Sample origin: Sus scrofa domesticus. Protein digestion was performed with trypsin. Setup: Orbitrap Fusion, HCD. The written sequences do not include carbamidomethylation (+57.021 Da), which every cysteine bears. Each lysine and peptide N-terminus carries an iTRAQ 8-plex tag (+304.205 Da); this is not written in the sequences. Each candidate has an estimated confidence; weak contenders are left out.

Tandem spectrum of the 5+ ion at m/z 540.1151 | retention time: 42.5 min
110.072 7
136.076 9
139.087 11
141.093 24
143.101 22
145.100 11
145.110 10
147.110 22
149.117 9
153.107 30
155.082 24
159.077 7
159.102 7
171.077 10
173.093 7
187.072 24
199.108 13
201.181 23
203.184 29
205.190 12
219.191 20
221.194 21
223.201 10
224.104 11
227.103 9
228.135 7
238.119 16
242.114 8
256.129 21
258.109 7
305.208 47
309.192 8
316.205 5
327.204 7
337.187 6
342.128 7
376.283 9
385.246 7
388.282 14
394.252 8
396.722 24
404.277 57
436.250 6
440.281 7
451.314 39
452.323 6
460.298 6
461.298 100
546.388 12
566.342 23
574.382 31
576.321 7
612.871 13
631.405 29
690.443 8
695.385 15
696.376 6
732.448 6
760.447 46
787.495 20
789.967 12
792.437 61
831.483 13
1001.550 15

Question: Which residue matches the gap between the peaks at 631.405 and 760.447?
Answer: Gap of 129.042 observed, consistent with residue mass 129.043 for glutamate (E).

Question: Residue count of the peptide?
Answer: Number of residues: 18.

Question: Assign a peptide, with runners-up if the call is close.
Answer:
- VGLGEATSVPGTVKPEDK - 99%

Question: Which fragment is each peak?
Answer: int PG (155.08), int GT (159.08), int AT (173.09), int GE (187.07), int PE-CO (199.11), int PE (227.10), int GLG (228.14), int PGT-H2O (238.12), int PGT (256.13), int GEA (258.11), int PED (342.13), a1 (376.28), y4++ (396.72), b1 (404.28), y1 (451.31), b2 (461.30), a3 (546.39), y2 (566.34), b3 (574.38), y5++ (612.87), b4 (631.41), int GTVK (690.44), y3 (695.39), a5 (732.45), b5 (760.45), int PGTVK (787.50), y9++ (789.97), y4 (792.44), b6 (831.48), b8-H2O (1001.55)

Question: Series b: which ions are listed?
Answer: b1, b2, b3, b4, b5 and b6.

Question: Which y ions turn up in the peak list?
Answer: y1, y2, y3, y4, y5 and y9.